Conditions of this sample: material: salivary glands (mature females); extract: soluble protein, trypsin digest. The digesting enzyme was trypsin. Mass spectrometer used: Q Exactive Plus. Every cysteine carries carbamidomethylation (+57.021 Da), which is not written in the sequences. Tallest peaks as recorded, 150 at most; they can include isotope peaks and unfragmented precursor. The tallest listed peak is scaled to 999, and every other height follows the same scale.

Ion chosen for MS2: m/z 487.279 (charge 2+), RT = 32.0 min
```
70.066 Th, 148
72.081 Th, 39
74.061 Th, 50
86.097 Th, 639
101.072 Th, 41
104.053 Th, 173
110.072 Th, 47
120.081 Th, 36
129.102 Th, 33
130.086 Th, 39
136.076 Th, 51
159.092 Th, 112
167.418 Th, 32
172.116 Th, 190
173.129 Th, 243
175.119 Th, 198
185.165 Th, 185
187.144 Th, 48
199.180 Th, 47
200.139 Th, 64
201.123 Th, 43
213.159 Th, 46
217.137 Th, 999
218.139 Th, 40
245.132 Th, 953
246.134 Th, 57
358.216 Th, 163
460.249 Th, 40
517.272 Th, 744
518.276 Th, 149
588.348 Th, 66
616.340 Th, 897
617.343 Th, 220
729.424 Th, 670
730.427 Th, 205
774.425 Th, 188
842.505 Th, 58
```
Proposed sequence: MLIVGGIDR (almost certain, 99%)
PTMs: none
Formula: C42H76N12O12S
Calculated monoisotopic mass: 972.5426 Da
Cleavages seen: 6 of 8
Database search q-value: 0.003
Measured neutral mass: 972.543 Da
Stretches of unproven order: G6-D8
Annotation: y_1 = 175.119, y_4 = 460.249, y_5 = 517.272, y_6 = 616.340, y_7 = 729.424, y_8 = 842.505, b_2 = 245.132, b_3 = 358.216, a_2 = 217.137, internal IV-CO = 185.165, internal IV = 213.159, imm V = 72.081, imm L/I = 86.097, imm M = 104.053, a_2 iso1 = 218.139, b_2 iso1 = 246.134, y_5 iso1 = 518.276, y_6 iso1 = 617.343, y_7 iso1 = 730.427